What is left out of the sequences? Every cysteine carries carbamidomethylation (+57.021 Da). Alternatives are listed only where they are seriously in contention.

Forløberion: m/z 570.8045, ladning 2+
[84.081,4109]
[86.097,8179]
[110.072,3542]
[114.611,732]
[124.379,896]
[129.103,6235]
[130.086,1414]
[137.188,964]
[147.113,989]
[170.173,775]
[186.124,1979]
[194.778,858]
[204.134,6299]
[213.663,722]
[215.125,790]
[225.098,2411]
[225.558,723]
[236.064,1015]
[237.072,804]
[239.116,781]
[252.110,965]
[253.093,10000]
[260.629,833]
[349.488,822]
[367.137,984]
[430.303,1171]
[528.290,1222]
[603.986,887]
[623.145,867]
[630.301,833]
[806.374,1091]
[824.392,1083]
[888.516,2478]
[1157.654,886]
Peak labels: 147.113 y_1, 204.134 y_2, 430.303 y_4, 888.516 y_9, 253.093 b_2, 367.137 b_3, 824.392 b_8, 129.103 y_1-H2O, 130.086 y_1-NH3, 186.124 y_2-H2O, 806.374 b_8-H2O, 225.098 a_2, 252.110 int(HN), 84.081 imm(K-NH3), 86.097 imm(L/I), 110.072 imm(H)
Rank 1: DHNGSVTLLGK [99%]
Molecular formula: C48H81N15O17 | Calculated mass: 1139.5935 Da | Mass error: +0.8 ppm | Matched intensity: 77% | Bonds covered: 6 of 10 | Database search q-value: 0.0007 | Protein's organism: Leishmania tarentolae

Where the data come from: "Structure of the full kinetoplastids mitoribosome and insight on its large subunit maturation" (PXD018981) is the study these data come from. The study covers Leishmania tarentolae and Trypanosoma cruzi cruzi. Proteins were proteolysed with trypsin. Instrument: Q Exactive.